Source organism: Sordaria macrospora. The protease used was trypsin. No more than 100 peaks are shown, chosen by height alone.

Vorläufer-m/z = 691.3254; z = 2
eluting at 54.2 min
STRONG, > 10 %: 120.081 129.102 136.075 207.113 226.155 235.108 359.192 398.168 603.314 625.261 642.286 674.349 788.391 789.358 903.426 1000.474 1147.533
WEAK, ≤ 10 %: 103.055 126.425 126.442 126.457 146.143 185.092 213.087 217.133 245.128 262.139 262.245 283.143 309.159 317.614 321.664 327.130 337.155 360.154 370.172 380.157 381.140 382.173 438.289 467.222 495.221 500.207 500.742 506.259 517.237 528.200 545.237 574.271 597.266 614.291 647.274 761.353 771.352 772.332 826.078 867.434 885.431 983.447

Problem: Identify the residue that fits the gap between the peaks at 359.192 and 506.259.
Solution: Between the peaks lies a gap of 147.067, matching phenylalanine (F), for which the residue mass is 147.068.

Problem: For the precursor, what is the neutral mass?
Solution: Multiplying (m/z − 1.00728) by 2 gives a neutral mass of 1380.636 Da.

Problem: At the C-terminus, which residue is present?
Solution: Residue: aspartate (D).

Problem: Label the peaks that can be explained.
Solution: y9 = 1000.474 | a2 = 207.113 | b2 = 235.108 | imm. F = 120.081 | y3 = 359.192 | internal PK = 226.155 | y5 = 603.314 | imm. Y = 136.075 | y10 = 1147.533 | internal PDNA = 398.168 | y8 = 903.426 | internal PDNAPF = 642.286 | y7 = 788.391 | y6 = 674.349 | y2 = 262.139 | internal PDN = 327.130 | y9 2+ = 500.742 | internal PD = 213.087 | internal FP-CO = 217.133 | y4 = 506.259 | internal FP = 245.128 | internal PDNAP = 495.221 | y9-NH3 = 983.447 | b3 = 382.173 | y10 2+ = 574.271 | internal FPD = 360.154 | internal PD-CO = 185.092

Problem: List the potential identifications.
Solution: AYFPDNAPFPKD (high)

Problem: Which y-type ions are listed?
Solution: y2, y3, y4, y5, y6, y7, y8, y9 and y10.

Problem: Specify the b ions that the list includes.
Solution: b2 and b3.

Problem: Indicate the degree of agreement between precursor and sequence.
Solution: The error is +0.9 ppm relative to the theoretical m/z of 691.3248.

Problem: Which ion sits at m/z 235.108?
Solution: The peak at m/z 235.108 comes from b2, that is, the first 2 residues (AY), charge 1+.